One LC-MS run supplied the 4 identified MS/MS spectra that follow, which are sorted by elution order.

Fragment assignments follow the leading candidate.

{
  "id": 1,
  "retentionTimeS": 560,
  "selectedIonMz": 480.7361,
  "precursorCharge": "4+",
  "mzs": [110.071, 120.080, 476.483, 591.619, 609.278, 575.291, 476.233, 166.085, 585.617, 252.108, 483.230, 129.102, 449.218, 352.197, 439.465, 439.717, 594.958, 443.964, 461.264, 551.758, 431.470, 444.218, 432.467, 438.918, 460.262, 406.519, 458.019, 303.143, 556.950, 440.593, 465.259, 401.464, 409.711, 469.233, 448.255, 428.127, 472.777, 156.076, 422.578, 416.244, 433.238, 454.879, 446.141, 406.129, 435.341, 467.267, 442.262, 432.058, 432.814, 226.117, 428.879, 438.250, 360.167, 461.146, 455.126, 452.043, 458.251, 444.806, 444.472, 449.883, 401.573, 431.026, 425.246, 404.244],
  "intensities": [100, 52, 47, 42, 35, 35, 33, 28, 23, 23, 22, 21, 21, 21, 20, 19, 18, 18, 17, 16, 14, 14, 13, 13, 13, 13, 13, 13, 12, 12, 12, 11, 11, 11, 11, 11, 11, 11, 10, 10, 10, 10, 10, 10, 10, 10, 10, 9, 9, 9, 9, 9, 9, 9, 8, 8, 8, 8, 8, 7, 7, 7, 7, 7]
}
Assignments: 110.071 (imm(H)); 120.080 (imm(F)); 166.085 (y1); 252.108 (b2); 303.143 (y2); 352.197 (y6^2+); 360.167 (y3); 406.519 (b10^3+); 409.711 (y7^2+); 449.218 (b11^3+); 469.233 (y8-18^2+); 476.233 (precursor-18^4+); 476.483 (precursor-17^4+); 483.230 (b8^2+); 551.758 (b9^2+); 556.950 (y14^3+); 575.291 (y5); 585.617 (b15^3+); 594.958 (y15^3+); 609.278 (b10^2+)
Peptide matches:
1. HNKQEGRDHDKSKGHF [0.95]

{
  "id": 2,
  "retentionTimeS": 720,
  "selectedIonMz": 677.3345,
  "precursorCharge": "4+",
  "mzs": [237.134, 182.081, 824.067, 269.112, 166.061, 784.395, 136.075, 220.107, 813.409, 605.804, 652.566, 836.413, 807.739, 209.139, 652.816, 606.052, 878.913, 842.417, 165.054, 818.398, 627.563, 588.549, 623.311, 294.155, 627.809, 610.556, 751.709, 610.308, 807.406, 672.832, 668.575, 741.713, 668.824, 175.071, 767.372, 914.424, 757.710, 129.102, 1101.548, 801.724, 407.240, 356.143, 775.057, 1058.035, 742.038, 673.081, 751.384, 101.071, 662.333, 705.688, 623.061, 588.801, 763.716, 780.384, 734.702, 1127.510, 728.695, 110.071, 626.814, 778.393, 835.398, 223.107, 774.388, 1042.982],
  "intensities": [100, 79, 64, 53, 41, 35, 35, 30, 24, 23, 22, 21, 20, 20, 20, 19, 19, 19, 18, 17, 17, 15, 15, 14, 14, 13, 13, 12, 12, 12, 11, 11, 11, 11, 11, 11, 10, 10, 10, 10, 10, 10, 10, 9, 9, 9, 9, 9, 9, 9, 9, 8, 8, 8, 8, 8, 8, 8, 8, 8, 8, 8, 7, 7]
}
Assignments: 101.071 (imm(Q)); 110.071 (imm(H)); 136.075 (imm(Y)); 175.071 (int(SS)); 182.081 (y1); 209.139 (a2); 237.134 (b2); 269.112 (y2); 294.155 (b3); 356.143 (y3); 407.240 (b4); 626.814 (b13^2+); 652.566 (y26^4+); 652.816 (y26^4+ M+1); 662.333 (b14^2+); 672.832 (precursor-18^4+); 673.081 (precursor-17^4+); 741.713 (b23^3+); 767.372 (y23^3+); 784.395 (b24^3+); 813.409 (b25^3+); 824.067 (y25^3+); 835.398 (y17^2+); 842.417 (b26^3+); 878.913 (y18^2+); 914.424 (y19^2+); 1042.982 (y21^2+); 1127.510 (y11)
Peptide matches:
1. VHGLSKEQASASGAQKGRTQGGSQSSY [0.99]

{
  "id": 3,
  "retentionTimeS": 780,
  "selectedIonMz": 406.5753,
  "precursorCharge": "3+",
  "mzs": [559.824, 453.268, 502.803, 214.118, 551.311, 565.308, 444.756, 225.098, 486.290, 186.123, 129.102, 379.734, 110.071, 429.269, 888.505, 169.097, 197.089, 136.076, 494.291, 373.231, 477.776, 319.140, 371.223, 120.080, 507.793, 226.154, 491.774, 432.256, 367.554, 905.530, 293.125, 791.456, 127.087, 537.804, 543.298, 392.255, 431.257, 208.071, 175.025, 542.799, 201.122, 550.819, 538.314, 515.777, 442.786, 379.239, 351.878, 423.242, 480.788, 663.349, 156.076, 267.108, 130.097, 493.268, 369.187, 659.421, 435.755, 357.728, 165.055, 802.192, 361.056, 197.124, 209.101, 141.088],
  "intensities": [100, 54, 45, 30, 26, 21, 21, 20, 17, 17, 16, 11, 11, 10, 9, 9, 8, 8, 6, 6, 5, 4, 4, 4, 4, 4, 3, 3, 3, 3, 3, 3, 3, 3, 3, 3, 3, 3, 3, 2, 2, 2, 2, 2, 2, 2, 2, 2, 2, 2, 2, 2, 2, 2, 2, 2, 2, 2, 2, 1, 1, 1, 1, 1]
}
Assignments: 120.080 (imm(F)); 186.123 (a2); 197.089 (b2-17); 214.118 (b2); 226.154 (int(PK)); 444.756 (y7-17^2+); 453.268 (y7^2+); 494.291 (y8-17^2+); 502.803 (y8^2+); 550.819 (y9-18^2+); 551.311 (y9-17^2+); 559.824 (y9^2+); 663.349 (y5-17); 791.456 (y6-17); 888.505 (y7-17); 905.530 (y7)
Peptide matches:
1. VNVPKTRRTF [0.90]

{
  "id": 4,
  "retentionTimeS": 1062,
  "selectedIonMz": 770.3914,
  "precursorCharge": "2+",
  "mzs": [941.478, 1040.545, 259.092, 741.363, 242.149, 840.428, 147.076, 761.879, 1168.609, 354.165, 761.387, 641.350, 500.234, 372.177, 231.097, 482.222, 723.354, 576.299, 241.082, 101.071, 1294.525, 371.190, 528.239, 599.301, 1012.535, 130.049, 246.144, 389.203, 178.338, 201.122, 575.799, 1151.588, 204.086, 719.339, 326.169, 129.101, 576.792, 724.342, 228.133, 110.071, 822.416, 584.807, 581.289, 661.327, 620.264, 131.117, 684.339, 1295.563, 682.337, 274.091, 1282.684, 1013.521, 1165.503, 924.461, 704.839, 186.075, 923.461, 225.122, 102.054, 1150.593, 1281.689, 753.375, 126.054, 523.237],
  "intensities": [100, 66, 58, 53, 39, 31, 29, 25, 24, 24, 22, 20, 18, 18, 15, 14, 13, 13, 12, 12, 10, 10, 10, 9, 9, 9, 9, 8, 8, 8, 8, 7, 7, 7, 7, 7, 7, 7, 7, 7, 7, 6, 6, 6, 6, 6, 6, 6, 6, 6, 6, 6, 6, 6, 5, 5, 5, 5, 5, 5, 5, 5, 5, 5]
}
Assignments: 101.071 (imm(Q)); 102.054 (a1); 110.071 (imm(H)); 201.122 (y2-18); 228.133 (int(QV)); 231.097 (a2); 241.082 (b2-18); 242.149 (int(LQ)); 259.092 (b2); 354.165 (b3-18); 371.190 (y7^2+); 372.177 (b3); 482.222 (b4-18); 500.234 (b4); 528.239 (y5); 575.799 (y11-18^2+); 576.299 (y11-17^2+); 581.289 (b5-18); 584.807 (y11^2+); 599.301 (b5); 641.350 (y12^2+); 661.327 (b12^2+); 682.337 (b6-18); 684.339 (y6); 704.839 (b13^2+); 723.354 (y7-18); 724.342 (y7-17); 741.363 (y7); 761.387 (precursor-18^2+); 761.879 (precursor-17^2+); 822.416 (y8-18); 840.428 (y8); 923.461 (y9-18); 924.461 (y9-17); 941.478 (y9); 1012.535 (b9); 1040.545 (y10); 1150.593 (y11-18); 1151.588 (y11-17); 1168.609 (y11); 1281.689 (y12); 1282.684 (y12 M+1)
Peptide matches:
1. EELQVTVGRHGDSL [0.99]

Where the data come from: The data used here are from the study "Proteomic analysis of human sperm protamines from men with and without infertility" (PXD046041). The sample material stems from Homo sapiens. The study assesses protamine isoforms and post-translational modifications in human sperm to find how they differ in infertile men with reduced sperm motility or low sperm count. Sperm from fertile normozoospermic men, infertile asthenozoospermic men and infertile oligoasthenoteratozoospermic men were analysed by top-down and bottom-up LC-MS. These bottom-up runs digest gel-isolated protamine bands with trypsin, chymotrypsin or elastase. Experimental condition: material: sperm; extract: acid-extracted protamines, gel bands of protamine 1 and 2. The proteins had been digested by chymotrypsin. The instrument in this experiment was Orbitrap Fusion Lumos.